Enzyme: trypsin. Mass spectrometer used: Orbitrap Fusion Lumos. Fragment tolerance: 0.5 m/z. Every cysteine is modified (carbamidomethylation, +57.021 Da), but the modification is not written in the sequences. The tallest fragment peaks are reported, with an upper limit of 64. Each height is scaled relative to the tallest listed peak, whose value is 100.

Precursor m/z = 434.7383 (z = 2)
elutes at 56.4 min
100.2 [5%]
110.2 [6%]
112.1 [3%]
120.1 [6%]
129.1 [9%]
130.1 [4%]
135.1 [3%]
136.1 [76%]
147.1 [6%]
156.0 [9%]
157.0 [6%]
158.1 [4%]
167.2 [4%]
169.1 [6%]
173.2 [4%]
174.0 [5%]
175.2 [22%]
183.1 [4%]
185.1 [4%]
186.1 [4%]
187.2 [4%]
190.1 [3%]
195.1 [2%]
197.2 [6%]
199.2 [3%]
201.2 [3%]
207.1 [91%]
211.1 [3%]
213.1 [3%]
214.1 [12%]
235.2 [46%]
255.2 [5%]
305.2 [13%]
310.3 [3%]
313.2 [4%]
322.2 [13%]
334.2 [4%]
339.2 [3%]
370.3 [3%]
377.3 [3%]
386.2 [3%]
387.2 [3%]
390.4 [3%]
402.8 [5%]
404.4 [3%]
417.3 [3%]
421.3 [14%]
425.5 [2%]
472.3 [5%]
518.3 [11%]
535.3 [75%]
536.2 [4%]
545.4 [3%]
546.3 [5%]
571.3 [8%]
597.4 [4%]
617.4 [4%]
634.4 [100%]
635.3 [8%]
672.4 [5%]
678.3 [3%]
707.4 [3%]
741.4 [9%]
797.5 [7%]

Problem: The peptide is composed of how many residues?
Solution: Number of residues: 7.

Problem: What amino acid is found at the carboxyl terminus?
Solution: Arginine, written R.

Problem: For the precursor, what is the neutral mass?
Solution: The m/z less the proton mass (1.00728), all multiplied by 2, is 867.462 Da.

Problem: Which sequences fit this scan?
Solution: AYVNVFR
Probability correct: 99%

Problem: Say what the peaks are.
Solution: 175.2 y1 +R, 322.2 y2 +F, 421.3 y3 +V, 535.3 y4 +N, 634.4 y5 +V, 797.5 y6 +Y, 235.2 b2 +AY, 334.2 b3 +V, 305.2 y2-NH3, 518.3 y4-NH3, 617.4 y5-NH3, 207.1 a2, 120.1 F immonium, 136.1 Y immonium, 536.2 y4 M+1, 635.3 y5 M+1